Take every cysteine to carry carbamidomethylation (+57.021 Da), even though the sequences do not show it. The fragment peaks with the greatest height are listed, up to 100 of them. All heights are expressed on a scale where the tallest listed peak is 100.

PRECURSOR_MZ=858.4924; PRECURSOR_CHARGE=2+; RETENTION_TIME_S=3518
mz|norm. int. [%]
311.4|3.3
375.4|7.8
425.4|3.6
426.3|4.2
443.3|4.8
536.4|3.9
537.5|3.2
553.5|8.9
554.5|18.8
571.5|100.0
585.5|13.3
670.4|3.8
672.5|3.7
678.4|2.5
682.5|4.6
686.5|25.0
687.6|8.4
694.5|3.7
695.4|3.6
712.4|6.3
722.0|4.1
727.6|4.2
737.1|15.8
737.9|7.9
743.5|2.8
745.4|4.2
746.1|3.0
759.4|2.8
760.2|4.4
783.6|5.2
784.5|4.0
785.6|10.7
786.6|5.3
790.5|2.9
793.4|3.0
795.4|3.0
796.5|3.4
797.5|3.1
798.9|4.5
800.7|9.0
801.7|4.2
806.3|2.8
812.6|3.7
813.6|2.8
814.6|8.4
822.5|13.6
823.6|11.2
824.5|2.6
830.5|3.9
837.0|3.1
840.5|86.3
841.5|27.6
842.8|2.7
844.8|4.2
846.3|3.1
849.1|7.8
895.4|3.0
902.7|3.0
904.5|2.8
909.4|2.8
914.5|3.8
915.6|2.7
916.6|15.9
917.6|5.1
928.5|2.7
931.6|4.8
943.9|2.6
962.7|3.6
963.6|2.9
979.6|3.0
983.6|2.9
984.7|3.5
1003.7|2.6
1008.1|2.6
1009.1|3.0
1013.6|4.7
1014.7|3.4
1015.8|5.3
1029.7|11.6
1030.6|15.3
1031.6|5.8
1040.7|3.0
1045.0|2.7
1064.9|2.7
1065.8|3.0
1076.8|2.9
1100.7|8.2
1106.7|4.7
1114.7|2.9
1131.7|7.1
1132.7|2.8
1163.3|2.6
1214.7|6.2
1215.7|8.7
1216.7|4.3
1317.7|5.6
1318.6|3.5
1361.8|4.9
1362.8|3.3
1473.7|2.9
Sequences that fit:
1. LLQFNALMVTPLLDK 99%
Formula: C80H134N18O21S
Monoisotopic mass: 1714.9692 Da
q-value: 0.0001
Protein match: Uncharacterized protein (CHLRE_10g452450v5, A0A2K3DB95)
Residues: 637-651
Taxon: Chlamydomonas reinhardtii
Precursor neutral mass: 1714.970 Da
Order not fixed by the main ion series: L1-Q3, P11-L12, L13-K15
Peak identities:
y6: 686.5
y8: 916.6
b9: 1030.6
y5: 585.5
y9: 1029.7
y7: 785.6
b7: 800.7
y10: 1100.7
y3: 375.4
b10: 1131.7
y11: 1214.7
b9 iso1: 1031.6
y7 iso1: 786.6
b7-NH3: 783.6
y8 iso1: 917.6
y12: 1361.8
b8: 931.6
b9-NH3: 1013.6
b7 iso1: 801.7
b6-NH3: 670.4
b8-NH3: 914.5
b9-NH3 iso1: 1014.7
y12 iso1: 1362.8
b10-NH3: 1114.7
b10 iso1: 1132.7
b8-NH3 iso1: 915.6

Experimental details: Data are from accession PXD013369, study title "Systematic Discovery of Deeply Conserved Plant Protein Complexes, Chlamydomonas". The sample analysed here came from Chlamydomonas reinhardtii. Sample details: run type: fraction series; material: whole cells; fraction: 50. For digestion, trypsin was used. Fragmentation technique: CID. The fragment scans are low resolution (about ±0.5 m/z).